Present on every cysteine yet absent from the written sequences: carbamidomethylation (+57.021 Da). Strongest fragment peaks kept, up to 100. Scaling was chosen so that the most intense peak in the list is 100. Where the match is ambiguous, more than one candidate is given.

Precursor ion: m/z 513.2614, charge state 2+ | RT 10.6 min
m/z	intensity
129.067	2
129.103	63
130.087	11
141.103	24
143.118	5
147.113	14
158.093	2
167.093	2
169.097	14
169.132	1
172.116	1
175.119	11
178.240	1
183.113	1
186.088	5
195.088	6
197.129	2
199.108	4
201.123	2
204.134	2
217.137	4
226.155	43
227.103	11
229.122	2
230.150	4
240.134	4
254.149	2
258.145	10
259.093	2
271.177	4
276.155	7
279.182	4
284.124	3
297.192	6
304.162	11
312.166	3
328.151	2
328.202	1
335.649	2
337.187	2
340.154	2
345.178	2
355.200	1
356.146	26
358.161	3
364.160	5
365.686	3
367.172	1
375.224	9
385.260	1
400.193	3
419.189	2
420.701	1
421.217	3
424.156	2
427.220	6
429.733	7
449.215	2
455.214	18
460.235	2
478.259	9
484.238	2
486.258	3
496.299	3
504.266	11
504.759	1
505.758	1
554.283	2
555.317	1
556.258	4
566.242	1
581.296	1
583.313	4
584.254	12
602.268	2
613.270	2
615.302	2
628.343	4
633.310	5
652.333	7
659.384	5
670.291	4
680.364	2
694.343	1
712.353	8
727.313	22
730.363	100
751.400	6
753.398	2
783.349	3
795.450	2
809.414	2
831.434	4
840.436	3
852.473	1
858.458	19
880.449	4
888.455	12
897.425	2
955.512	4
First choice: HGGDSAGVVAR (confidence 90%)
Modified residues: none
Chemical formula: C41H68N16O15
Precursor error: +3.2 ppm
Explained intensity: 6%
Measured neutral mass: 1024.508 Da
Fragment annotation:
y1-17: 158.093
a2: 167.093
y1: 175.119
b2: 195.088
y3-17: 328.202
y7: 659.384
y9: 831.434
y10: 888.455
Probably mixed in: APKPEEVEK [z=2] - y1 147.113, b2 169.097, y2 276.155, b3 297.192, y3 375.224, y4 504.266, y5 633.310, b6 652.333, y6 730.363, b7 751.400, y7 858.458, b8 880.449, y8 955.512

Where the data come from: The biological material was derived from Moorella thermoacetica ATCC 39073. Conditions of this sample: strain: ATCC 39073. The sample was digested using trypsin. Instrument used: Orbitrap Fusion Lumos. Fragmentation used: HCD.